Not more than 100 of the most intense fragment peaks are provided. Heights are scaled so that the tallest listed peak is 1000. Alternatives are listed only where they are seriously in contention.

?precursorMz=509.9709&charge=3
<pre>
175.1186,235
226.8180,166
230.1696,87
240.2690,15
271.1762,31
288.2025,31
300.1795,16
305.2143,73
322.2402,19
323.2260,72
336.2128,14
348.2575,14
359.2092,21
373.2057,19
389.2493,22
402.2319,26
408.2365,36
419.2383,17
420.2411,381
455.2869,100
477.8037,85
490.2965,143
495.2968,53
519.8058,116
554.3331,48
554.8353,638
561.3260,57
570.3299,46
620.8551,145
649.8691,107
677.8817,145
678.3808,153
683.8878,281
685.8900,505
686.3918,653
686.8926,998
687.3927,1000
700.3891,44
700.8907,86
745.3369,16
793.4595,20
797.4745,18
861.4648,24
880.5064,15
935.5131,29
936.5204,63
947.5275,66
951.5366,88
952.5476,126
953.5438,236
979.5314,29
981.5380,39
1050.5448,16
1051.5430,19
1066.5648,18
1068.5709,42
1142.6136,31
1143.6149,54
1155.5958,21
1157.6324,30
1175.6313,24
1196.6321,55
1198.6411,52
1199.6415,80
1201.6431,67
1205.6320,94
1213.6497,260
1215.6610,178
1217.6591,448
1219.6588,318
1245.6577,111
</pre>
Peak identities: 175.1186 = y1 | 271.1762 = y2-NH3 | 288.2025 = y2 | 305.2143 = whole tag | 389.2493 = y3 | 420.2411 = b1 | 455.2869 = b3^2+ | 490.2965 = y4 | 519.8058 = b4^2+ | 554.8353 = y7^2+ | 561.3260 = b5-H2O^2+ | 570.3299 = b5^2+ | 620.8551 = b6^2+
Likeliest peptide: [+304.2071]-N[+0.9840]GK[+304.2071]ETTLR
Match probability: 99%
Precursor error: -0.3 ppm | Matched intensity: 22% | Cleavages seen: 6 of 7 | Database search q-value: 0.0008 | Measured neutral mass: 1526.891 Da | Stretches of unproven order: G2-K3

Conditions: The digestion used trypsin. The peptides were measured on Orbitrap Fusion Lumos.